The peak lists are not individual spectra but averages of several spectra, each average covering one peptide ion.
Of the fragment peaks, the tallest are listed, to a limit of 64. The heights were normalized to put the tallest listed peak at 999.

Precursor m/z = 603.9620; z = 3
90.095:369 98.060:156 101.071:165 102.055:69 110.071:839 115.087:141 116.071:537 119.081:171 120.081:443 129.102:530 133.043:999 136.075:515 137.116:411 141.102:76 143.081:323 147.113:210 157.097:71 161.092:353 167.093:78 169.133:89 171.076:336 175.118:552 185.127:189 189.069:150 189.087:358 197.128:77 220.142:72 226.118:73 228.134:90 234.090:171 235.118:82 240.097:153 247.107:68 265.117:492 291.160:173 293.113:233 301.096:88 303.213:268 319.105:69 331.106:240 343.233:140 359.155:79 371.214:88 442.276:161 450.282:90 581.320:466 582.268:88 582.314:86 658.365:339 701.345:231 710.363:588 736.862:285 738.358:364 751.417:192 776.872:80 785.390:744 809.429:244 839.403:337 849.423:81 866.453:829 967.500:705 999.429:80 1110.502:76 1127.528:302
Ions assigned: 147.113 (y1) | 303.213 (y2) | 450.282 (y3) | 581.320 (y4) | 291.160 (y4++) | 710.363 (y5) | 809.429 (y6) | 866.453 (y7) | 967.500 (y8) | 1127.528 (y9) | 359.155 (b3) | 129.102 (y1-H2O) | 849.423 (y7-NH3) | 1110.502 (y9-NH3) | 102.055 (a1) | 301.096 (internal C[Carbamidomethyl]TG-H2O) | 319.105 (internal C[Carbamidomethyl]TG) | 101.071 (imm(Q)) | 120.081 (imm(F)) | 133.043 (imm(C(cam))) | 582.314 (y4 isotope)
Sequence: ETQK[Label:13C(6)15N(2)]STC[Carbamidomethyl]TGVEMFRK 99%
Theoretical neutral mass: 1808.8641 Da | Share of listed intensity explained: 38% | Cleavages seen: 10 of 14

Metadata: Origin (species): Escherichia coli. The fragments were produced by HCD.